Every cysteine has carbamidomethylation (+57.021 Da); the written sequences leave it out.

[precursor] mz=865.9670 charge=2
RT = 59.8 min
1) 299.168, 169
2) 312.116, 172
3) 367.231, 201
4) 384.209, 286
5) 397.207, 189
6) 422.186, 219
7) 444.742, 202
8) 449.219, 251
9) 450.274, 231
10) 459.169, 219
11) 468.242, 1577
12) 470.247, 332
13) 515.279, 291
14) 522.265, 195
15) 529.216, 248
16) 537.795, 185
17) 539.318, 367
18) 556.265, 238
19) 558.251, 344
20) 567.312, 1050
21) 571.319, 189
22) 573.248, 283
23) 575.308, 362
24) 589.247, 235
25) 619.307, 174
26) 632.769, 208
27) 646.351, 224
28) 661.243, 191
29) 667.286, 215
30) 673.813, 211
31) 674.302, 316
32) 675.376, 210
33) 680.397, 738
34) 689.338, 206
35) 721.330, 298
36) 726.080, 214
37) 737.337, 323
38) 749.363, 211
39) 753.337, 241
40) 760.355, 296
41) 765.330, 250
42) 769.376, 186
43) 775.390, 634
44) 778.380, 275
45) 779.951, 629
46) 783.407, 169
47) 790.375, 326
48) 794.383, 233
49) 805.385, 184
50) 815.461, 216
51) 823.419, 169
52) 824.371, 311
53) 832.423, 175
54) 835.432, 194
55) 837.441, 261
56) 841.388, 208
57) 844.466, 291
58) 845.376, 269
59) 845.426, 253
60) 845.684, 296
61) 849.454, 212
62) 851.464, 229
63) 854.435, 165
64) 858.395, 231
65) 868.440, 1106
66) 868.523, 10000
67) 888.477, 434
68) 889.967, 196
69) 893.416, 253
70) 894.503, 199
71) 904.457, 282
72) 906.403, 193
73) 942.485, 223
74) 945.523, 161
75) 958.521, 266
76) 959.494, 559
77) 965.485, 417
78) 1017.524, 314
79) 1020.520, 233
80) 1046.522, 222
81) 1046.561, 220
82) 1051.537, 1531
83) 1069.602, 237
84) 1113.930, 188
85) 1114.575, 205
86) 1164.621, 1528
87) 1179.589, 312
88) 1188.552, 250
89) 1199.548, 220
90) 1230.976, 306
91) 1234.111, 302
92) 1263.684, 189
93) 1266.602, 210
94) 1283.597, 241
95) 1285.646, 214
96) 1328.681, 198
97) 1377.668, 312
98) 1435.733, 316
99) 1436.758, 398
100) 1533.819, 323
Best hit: (+26)-VAVGDVIYIEANSGAVK [fairly high, 90%]
Theoretical neutral mass: 1729.9251 Da; Precursor error: -3.2 ppm; Intensity explained: 22%; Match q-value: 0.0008; Observed mass: 1729.919 Da
Interpreted peaks:
- 444.742: y9^2+
- 468.242: b5
- 539.318: a6
- 567.312: b6
- 575.308: y6
- 646.351: y7
- 680.397: b7
- 775.390: y8
- 888.477: y9
- 1051.537: y10
- 1164.621: y11
- 1263.684: y12
- 1435.733: y14

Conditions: Biological source: Arabidopsis thaliana. Conditions of this sample: extract: IgG bead affinity purification, in-gel tryptic digest. Digestion: trypsin. MS/MS acquired on maXis.